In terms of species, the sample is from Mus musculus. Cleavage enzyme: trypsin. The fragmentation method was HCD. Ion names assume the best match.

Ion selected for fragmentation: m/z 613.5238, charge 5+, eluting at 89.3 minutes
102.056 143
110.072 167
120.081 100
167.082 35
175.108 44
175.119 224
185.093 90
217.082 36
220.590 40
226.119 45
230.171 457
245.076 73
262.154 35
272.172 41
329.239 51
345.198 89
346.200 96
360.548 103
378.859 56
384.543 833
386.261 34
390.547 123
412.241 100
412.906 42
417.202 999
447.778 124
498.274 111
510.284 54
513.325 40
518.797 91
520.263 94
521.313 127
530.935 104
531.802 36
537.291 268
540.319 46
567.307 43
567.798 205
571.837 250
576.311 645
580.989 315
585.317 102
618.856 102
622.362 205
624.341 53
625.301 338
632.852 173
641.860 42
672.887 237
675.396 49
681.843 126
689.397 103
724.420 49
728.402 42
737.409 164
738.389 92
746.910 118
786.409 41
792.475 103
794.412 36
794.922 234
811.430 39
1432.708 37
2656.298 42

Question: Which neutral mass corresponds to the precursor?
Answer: Multiplying (m/z − 1.00728) by 5 gives a neutral mass of 3062.583 Da.

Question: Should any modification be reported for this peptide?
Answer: Yes. Reportable: a TMT 6/10/11-plex tag on the N-terminus, phosphorylation on S5 and a TMT 6/10/11-plex tag on K17.

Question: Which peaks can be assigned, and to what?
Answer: 102.056 is Imm-E; 110.072 is Imm-H; 120.081 is Imm-F; 175.119 is y1; 217.082 is internal DE-CO; 230.171 is cleaved tag; 245.076 is internal DE; 345.198 is b1; 378.859 is b7^3; 412.241 is b5-H3PO4^2; 417.202 is b8^3; 447.778 is y6^2; 518.797 is b7-H3PO4^2; 520.263 is y5-NH3; 521.313 is y7^2; 530.935 is b11^3; 537.291 is y5; 571.837 is y8^2; 576.311 is b8-H3PO4^2; 622.362 is y9^2; 625.301 is b8^2; 632.852 is b9-H3PO4^2; 672.887 is y10^2; 681.843 is b9^2; 689.397 is b10-H3PO4^2; 728.402 is y11-H2O^2; 737.409 is y11^2; 738.389 is b10^2; 746.910 is b11-H3PO4^2; 786.409 is y12-NH3^2; 794.922 is y12^2; 811.430 is b12-H3PO4^2

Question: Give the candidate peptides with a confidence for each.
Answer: {"[+229.1629]-DRPRS[+79.9663]VNDLLDETTTFK[+229.1629]PGHAR": "99%"}

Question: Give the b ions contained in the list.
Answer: b1, b7, b8, b9, b10 and b11.

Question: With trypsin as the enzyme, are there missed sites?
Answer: 1, located after R4.

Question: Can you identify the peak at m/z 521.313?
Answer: What appears at m/z 521.313 is y7^2, namely the last 7 residues (FKPGHAR), charge 2+.

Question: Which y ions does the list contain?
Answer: y1, y5, y6, y7, y8, y9, y10, y11 and y12.